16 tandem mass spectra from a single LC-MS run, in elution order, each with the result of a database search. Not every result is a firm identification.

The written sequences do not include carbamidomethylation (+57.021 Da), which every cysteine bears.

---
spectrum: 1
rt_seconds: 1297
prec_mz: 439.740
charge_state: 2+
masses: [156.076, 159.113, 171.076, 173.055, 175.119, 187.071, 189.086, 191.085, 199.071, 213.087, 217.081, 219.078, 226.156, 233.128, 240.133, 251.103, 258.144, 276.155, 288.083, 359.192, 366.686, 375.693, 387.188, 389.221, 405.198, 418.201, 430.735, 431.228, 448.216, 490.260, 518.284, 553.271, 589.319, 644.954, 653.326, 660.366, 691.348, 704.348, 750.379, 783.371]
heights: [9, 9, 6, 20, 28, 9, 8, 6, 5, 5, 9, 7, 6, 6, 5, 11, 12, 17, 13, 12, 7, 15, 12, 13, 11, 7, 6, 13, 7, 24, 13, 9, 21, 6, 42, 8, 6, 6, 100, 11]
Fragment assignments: y1 (175.119), y4 (490.260), y5 (653.326), y6 (750.379), y6^2 (375.693), b2 (226.156), b3 (389.221), y6-H2O^2 (366.686), precursor-H2O^2 (430.735), precursor-NH3^2 (431.228), int YS (251.103)
Putative IDs:
#1 KPYSIDR, 90%

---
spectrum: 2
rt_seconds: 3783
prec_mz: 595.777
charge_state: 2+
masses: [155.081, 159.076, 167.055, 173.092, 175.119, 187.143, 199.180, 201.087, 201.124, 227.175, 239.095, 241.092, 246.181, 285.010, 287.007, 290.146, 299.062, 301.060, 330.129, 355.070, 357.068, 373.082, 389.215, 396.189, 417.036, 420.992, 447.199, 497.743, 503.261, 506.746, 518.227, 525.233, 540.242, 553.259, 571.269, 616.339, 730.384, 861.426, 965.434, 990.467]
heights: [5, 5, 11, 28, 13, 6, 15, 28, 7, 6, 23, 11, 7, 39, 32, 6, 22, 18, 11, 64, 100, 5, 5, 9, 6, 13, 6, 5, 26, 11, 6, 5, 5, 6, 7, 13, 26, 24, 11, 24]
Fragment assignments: y1 (175.119), y2 (290.146), y3 (389.215), y4 (503.261), y5 (616.339), y6 (730.384), y7 (861.426), y8 (990.467), b2 (201.087), b3 (330.129), a2 (173.092)
Putative IDs:
#1 AEEMNINVDR, 99%

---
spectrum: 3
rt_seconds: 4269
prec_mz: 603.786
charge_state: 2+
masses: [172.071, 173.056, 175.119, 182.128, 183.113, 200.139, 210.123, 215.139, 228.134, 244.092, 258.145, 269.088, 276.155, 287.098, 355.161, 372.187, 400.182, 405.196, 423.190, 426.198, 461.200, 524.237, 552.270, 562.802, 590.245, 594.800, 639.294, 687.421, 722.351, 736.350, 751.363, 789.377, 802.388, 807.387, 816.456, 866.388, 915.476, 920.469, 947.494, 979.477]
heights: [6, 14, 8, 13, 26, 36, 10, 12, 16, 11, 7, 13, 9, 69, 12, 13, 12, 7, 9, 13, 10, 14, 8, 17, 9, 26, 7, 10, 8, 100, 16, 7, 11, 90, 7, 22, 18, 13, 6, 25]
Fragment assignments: y2 (276.155), y3 (405.196), y4 (552.270), y5 (639.294), y6 (736.350), y7 (807.387), y8 (920.469), b2 (173.056), b3 (287.098), b4 (400.182), y2-H2O (258.145), y7-H2O (789.377), b3-H2O (269.088), a4 (372.187), int GN (172.071), int NI-CO (200.139), int NI (228.134), int PSFE (461.200), int PSFEE (590.245)
Putative IDs:
#1 N(+0.98)GNIAPSFEEK, 85%
#2 NGN(+0.98)IAPSFEEK, 10%
The site of the modification is ambiguous.

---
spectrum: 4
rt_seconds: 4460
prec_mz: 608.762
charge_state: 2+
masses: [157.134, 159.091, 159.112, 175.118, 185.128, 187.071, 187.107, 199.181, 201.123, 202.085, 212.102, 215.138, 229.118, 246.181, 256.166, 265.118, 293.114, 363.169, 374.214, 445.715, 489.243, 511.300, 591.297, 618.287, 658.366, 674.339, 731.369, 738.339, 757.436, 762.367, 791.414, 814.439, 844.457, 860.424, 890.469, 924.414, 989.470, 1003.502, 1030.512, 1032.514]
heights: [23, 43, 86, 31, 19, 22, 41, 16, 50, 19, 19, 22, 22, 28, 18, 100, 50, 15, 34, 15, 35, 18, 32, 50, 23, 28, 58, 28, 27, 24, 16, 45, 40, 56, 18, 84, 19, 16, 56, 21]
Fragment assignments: y2 (246.181), y5 (591.297), y6 (738.339), y7 (924.414), b2 (293.114), y6-CH4SO (674.339), a2 (265.118), imm. W (159.091)
Putative IDs:
#1 YEWM(+15.99)TDEVK, 98%

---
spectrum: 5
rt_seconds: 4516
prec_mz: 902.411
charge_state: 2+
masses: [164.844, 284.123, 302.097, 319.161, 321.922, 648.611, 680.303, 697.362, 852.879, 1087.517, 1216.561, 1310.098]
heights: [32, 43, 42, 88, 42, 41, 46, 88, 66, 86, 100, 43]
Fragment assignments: y3 (319.161), y6 (697.362), y9 (1087.517), y10 (1216.561), b3-H2O (284.123), int DEG (302.097)
Putative IDs:
#1 VSDEGVEFQDHLQGDK as its M+1 isotope, 90%

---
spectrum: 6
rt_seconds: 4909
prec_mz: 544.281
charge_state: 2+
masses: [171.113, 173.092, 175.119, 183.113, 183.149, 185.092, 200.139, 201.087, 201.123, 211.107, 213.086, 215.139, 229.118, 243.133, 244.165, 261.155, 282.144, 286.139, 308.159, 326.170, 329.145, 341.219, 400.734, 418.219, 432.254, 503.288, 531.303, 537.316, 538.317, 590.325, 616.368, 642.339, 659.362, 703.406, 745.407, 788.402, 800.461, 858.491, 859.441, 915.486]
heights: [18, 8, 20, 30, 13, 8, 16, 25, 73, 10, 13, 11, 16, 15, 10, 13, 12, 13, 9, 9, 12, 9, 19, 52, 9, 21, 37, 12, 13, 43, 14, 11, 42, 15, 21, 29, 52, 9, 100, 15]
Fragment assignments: y1 (175.119), y3 (418.219), y4 (531.303), y5 (659.362), y6 (788.402), y7 (859.441), b2 (229.118), y5-NH3 (642.339), b2-H2O (211.107), b3-H2O (282.144), a2 (201.123), int VA (171.113), int AE-CO (173.092), int AE (201.087), int AEQ (329.145)
Putative IDs:
#1 EVAEQLGWR, 99%

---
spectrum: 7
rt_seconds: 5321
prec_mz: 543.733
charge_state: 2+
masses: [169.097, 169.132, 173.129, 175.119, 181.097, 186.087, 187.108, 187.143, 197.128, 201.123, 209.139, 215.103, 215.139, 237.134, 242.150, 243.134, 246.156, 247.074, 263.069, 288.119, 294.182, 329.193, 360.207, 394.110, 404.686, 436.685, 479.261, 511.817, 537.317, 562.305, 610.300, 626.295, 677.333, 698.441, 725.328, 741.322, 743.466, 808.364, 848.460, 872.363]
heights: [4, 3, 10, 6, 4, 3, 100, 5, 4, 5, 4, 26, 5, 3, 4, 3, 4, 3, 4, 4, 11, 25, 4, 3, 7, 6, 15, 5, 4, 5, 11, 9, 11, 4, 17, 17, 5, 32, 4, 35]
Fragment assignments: y2 (294.182), y4 (479.261), y5 (626.295), y6 (741.322), y7 (872.363), y7^2 (436.685), b2 (215.103), y7-CH4SO (808.364), y7-CH4SO^2 (404.686), a2 (187.108), int GQ (186.087), int MD (247.074), int DM(+15.99) (263.069), int MDM(+15.99) (394.110)
Putative IDs:
#1 DVMDM(+15.99)GQFK, 50%
#2 DVM(+15.99)DMGQFK, 50%
The site of the modification is ambiguous.

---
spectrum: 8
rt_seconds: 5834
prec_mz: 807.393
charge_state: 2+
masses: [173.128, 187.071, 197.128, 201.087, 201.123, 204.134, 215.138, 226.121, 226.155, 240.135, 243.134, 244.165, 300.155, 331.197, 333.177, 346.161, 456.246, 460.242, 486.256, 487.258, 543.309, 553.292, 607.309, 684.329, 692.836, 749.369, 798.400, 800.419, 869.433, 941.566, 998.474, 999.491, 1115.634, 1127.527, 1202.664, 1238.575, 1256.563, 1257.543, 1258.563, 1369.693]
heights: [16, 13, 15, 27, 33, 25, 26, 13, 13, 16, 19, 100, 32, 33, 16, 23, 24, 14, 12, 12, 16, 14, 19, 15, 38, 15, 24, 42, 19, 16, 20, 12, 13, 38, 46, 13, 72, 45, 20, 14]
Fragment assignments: y2 (244.165), y3 (331.197), y4 (460.242), y5 (607.309), y7 (869.433), y8 (998.474), y9 (1127.527), y10 (1256.563), y11^2 (692.836), y12^2 (749.369), b4 (486.256), y2-H2O (226.155), y10-H2O (1238.575), y11-NH3^2 (684.329), a2 (201.123)
Putative IDs:
#1 DLKEEEYVFESPK as its M+1 isotope, 99%

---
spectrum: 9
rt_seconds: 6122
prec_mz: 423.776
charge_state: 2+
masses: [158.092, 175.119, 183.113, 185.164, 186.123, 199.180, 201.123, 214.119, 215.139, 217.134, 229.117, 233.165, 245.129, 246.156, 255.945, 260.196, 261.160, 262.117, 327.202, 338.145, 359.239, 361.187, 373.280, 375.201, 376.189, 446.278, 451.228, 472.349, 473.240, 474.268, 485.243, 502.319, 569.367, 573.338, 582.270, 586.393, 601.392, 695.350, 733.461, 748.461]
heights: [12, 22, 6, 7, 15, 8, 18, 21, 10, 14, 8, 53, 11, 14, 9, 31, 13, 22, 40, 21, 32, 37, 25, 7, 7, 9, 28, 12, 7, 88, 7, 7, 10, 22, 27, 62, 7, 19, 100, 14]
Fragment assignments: y2 (260.196), y3 (373.280), y4 (472.349), y5 (586.393), y6 (733.461), b2 (261.160), b3 (375.201), b4 (474.268), y5-NH3 (569.367), a2 (233.165), a4 (446.278), int NV-CO (186.123), int NV (214.119), int FN (262.117), int NVL (327.202), int FNV (361.187)
Putative IDs:
#1 IFNVLIK, 99%

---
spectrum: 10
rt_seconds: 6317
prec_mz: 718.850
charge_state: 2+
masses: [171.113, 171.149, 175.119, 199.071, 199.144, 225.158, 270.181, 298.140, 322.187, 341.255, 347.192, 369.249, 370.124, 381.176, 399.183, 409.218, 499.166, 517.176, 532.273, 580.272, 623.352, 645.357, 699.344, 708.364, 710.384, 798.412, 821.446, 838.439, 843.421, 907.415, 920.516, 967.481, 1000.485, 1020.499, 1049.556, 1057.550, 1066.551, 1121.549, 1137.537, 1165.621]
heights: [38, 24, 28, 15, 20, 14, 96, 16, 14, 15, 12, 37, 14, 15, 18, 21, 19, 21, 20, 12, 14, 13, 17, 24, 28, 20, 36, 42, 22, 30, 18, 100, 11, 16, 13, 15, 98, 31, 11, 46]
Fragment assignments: y1 (175.119), y2 (322.187), y4 (580.272), y5 (708.364), y6 (821.446), y7 (920.516), y8 (1049.556), b4 (517.176), b3-H2O (370.124), b4-H2O (499.166)
Putative IDs:
#1 (+27.99)-EETEVLKEEFR, 65%

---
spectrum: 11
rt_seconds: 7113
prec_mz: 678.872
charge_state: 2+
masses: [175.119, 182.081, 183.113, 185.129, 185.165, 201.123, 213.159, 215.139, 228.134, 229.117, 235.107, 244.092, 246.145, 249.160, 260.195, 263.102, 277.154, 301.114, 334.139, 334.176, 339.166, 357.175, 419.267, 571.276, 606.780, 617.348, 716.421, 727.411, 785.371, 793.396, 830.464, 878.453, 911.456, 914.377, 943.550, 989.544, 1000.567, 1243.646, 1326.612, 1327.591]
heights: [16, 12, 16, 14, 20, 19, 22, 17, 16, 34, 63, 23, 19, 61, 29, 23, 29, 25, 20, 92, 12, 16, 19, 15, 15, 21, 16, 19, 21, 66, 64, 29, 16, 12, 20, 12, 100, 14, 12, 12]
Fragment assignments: y2 (260.195), y5 (617.348), y6 (716.421), y7 (830.464), y8 (943.550), y9 (1000.567), y11 (1243.646), b2 (229.117), b3 (357.175), b3-H2O (339.166), a2 (201.123), int N(+0.98)QG (301.114)
Putative IDs:
#1 LN(+0.98)QGINVEEVLK, 98%

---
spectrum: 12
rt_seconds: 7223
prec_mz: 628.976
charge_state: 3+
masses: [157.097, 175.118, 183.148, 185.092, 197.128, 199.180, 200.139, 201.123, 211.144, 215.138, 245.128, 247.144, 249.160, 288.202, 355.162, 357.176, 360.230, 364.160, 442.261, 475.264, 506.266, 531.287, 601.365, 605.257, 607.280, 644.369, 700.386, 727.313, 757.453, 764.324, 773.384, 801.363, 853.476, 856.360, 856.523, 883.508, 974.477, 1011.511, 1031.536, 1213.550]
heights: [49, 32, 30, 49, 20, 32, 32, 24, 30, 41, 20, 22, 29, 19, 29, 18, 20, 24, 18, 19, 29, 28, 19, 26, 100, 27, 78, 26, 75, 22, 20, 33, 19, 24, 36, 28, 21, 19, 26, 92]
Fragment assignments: y1 (175.118), y6 (727.313), y6^2 (364.160), y7 (856.360), y10 (1213.550), y10^2 (607.280), b2 (185.092), a2 (157.097)
Putative IDs:
#1 SPSSSLIPFLEHDDANR, 75%

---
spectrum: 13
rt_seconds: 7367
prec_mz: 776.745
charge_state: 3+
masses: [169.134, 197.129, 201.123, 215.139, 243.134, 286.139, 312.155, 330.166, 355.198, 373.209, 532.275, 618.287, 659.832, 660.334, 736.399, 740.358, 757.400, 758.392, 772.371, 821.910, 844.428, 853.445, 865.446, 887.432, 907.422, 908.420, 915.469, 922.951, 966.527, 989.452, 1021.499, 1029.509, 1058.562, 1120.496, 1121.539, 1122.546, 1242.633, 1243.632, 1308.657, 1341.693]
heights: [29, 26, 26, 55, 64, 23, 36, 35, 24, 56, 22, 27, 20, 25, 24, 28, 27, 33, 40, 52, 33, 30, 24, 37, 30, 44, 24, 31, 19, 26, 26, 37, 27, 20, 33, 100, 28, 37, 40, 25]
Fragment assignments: y5 (660.334), y6 (757.400), y7 (844.428), y8 (915.469), y9 (1029.509), y11 (1242.633), y12 (1341.693), b8-H2O (740.358), b9-H2O (853.445), b10-H2O (966.527), int TALS (373.209), y11 M+1 (1243.632)
Putative IDs:
#1 QTALSGAELIVNVNASPYHVNK as its M+3 isotope, 90%

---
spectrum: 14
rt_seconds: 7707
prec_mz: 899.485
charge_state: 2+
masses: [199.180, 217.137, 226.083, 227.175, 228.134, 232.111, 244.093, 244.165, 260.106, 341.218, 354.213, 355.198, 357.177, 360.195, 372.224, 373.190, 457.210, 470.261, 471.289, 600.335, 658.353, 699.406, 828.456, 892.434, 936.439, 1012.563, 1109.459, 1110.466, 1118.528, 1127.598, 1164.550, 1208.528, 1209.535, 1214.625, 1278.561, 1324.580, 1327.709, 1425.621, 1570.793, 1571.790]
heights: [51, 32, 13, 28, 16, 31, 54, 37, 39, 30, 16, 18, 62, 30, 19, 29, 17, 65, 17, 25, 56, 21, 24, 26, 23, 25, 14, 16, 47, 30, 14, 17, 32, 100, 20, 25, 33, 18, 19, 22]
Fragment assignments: y2 (244.165), y3 (372.224), y4 (471.289), y5 (600.335), y6 (699.406), y9 (1012.563), y10 (1127.598), y11 (1214.625), y12 (1327.709), y14 (1570.793), b2 (227.175), b3 (341.218), b4 (470.261), y3-H2O (354.213), y3-NH3 (355.198), a2 (199.180), int NE-H2O (226.083), int IN (228.134), int NE (244.093), int INE (357.177), y14 M+1 (1571.790)
Putative IDs:
#1 IINELSDIAEVEVQPK as its M+1 isotope, 99%

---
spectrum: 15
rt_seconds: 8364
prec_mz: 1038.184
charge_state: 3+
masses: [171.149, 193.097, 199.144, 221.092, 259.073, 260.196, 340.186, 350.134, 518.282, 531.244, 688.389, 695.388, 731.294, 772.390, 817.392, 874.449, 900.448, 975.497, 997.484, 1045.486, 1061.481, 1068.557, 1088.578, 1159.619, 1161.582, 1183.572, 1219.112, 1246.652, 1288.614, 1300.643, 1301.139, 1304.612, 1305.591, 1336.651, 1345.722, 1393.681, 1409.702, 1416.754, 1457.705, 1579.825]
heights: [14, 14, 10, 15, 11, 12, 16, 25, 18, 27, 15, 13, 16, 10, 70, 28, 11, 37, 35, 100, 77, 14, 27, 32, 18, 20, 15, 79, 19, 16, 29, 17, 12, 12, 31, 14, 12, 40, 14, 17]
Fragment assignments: y2 (260.196), y4 (518.282), y7 (817.392), y9 (1045.486), y12 (1288.614), y20-H2O^2 (1068.557), b2-H2O (259.073), b18-H2O^2 (975.497), int PEL (340.186), int PWLNAI (695.388)
Putative IDs:
#1 EM(+15.99)GNPWLNAIKPELTIGSVPMPSDEEIK as its M+1 isotope, 40%
#2 EMGNPWLNAIKPELTIGSVPM(+15.99)PSDEEIK as its M+1 isotope, 20%
The site of the modification is ambiguous.

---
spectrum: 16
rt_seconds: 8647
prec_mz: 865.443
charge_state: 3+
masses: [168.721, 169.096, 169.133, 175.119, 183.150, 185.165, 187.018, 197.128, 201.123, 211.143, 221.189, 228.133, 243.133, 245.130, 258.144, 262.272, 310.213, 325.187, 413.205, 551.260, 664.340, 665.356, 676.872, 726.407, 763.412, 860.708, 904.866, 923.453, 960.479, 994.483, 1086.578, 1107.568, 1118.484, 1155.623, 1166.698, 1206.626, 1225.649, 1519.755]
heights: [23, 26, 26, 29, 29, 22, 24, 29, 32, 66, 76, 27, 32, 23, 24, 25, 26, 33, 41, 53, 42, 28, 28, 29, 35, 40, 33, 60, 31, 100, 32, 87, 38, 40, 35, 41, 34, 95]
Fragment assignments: y1 (175.119), y5 (551.260), y6 (664.340), y7 (763.412), y8 (923.453), y9 (994.483), y10 (1107.568), y11 (1206.626), y14 (1519.755), b2 (211.143), b3 (310.213), a2 (183.150), int PV-CO (169.133), int PV (197.128), int LS (201.123), int VQ (228.133), int PVQ (325.187), int PSEV (413.205)
Putative IDs:
#1 LPVQFTEMKPSEVLACVLSTMGR as its M+1 isotope, 98%

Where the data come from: The analysed material came from Aquifex aeolicus. Shotgun proteomic profiling of the chemolithoautotrophic hyperthermophile Aquifex aeolicus grown on hydrogen, thiosulfate and CO2, to check which carbon fixation enzymes (reverse TCA cycle, putative Wood-Ljungdahl-like pathway) are produced. These two runs are duplicate total-protein extracts prepared with the S-Trap method; there is no experimental contrast. Sample conditions: strain: VF5; material: cells; medium: SME mineral medium with thiosulfate under H2/CO2; time: late exponential phase; extract: total protein extract (5% SDS), S-Trap digestion. Cleavage enzyme: trypsin. Fragmentation by HCD; spectra measured on Q Exactive.